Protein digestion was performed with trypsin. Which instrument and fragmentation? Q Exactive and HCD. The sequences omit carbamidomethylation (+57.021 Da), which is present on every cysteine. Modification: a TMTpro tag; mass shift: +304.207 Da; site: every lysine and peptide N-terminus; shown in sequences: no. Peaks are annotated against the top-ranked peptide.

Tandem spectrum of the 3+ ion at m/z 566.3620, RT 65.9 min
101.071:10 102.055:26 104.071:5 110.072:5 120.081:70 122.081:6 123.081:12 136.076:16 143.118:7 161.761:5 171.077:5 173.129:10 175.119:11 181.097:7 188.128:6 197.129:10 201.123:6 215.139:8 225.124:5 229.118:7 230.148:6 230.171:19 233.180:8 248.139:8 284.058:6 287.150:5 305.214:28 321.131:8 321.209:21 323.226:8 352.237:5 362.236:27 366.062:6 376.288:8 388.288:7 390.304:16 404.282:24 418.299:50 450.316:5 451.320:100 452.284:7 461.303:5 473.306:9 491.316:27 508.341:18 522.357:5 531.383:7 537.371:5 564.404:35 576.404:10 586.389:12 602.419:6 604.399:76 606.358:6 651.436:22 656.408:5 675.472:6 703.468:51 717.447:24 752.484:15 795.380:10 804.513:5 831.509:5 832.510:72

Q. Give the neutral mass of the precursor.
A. The calculation (m/z − 1.00728) × 3 returns 1696.064 Da.

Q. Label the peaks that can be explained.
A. {"102.055": "immonium E", "173.129": "SL-CO internal", "197.129": "LT-H2O internal", "201.123": "SL internal", "215.139": "LT internal", "229.118": "VE internal", "305.214": "whole tag", "376.288": "a1", "404.282": "b1", "451.320": "y1", "473.306": "b2-H2O", "491.316": "b2", "564.404": "y2", "576.404": "a3", "586.389": "b3-H2O", "604.399": "b3", "651.436": "y3", "675.472": "a4", "703.468": "b4", "752.484": "y4", "804.513": "a5", "832.510": "b5"}

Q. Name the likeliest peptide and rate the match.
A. VSLVELTSLK
Certainty: 99%

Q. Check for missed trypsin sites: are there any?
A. The peptide contains none.

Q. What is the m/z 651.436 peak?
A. m/z 651.436 corresponds to y3, i.e. the last 3 residues (SLK), charge 1+.